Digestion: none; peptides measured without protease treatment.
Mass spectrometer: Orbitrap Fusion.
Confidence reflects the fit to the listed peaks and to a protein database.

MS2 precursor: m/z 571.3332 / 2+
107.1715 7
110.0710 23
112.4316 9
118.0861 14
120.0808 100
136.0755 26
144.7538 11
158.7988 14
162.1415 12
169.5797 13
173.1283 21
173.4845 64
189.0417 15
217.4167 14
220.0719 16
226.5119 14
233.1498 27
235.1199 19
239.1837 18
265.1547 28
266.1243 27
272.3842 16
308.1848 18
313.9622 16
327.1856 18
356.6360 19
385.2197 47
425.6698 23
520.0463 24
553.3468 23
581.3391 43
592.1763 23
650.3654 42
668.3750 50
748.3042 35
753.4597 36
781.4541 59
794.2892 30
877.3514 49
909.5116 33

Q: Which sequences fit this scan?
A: RLDPVSLQTL
Est. probability: 99%

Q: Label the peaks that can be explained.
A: 233.1498: y2; 385.2197: b3; 581.3391: b5; 668.3750: b6; 781.4541: b7; 909.5116: b8; 650.3654: b6-H2O; 553.3468: a5; 753.4597: a7

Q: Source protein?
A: Noelin (OLFM1, Q99784), residues 381 to 390.

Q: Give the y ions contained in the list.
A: y2.

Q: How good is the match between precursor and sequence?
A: Taking 571.3324 as the calculated m/z, the error equals +1.4 ppm.